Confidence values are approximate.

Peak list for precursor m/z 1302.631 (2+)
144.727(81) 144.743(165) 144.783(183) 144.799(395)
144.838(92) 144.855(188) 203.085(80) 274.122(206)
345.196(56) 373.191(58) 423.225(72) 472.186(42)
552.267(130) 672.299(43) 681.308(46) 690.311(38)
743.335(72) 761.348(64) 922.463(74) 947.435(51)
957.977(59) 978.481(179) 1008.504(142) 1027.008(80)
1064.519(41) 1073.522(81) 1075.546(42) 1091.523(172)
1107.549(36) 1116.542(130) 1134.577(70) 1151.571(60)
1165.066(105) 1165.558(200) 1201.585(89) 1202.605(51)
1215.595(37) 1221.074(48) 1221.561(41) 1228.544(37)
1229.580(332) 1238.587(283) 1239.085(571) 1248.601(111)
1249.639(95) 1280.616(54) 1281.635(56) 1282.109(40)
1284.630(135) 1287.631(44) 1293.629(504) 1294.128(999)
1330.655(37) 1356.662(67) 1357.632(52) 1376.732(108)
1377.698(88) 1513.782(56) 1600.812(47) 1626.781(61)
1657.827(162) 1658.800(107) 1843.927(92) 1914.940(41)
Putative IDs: {"AMAVSETAWGSHKNRPSLEEFEK": 0.99}
Modifications: none | Share of listed intensity explained: 61% | Cleavages seen: 18 of 22 | From protein: beta-N-acetylhexosaminidase (Amuc_1032, B2UQX3) | Position in protein: 444-466 | Protein's organism: Akkermansia muciniphila
Labelled peaks: 423.225 y(3) | 552.267 y(4) | 681.308 y(5) | 978.481 y(8) | 1134.577 y(9) | 1376.732 y(11) | 1513.782 y(12) | 1600.812 y(13) | 1657.827 y(14) | 1843.927 y(15) | 922.463 y(15)++ | 1914.940 y(16) | 957.977 y(16)++ | 1008.504 y(17)++ | 1116.542 y(19)++ | 1201.585 y(21)++ | 203.085 b(2) | 274.122 b(3) | 373.191 b(4) | 690.311 b(7) | 761.348 b(8) | 947.435 b(9) | 1228.544 b(12) | 1356.662 b(13) | 1626.781 b(15) | 1027.008 b(19)++ | 1091.523 b(20)++ | 1165.066 b(21)++ | 1229.580 b(22)++ | 1064.519 y(18)-NH3++ | 1107.549 y(19)-H2O++ | 672.299 b(7)-H2O | 743.335 b(8)-H2O | 1221.074 b(22)-NH3++ | 345.196 a(4) | 1293.629 precursor-H2O++ | 1294.128 precursor-NH3++ | 1165.558 b(21)++ isotope

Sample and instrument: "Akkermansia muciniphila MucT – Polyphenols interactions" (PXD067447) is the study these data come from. Sample species: Akkermansia muciniphila ATCC BAA-835. Recorded for this sample: strain: MucT (ATCC BAA-835); material: cells; medium: basal medium; treatment: vehicle control; time: 21 h. Peptides were generated by digestion with trypsin. Setup: Orbitrap Exploris 480, HCD.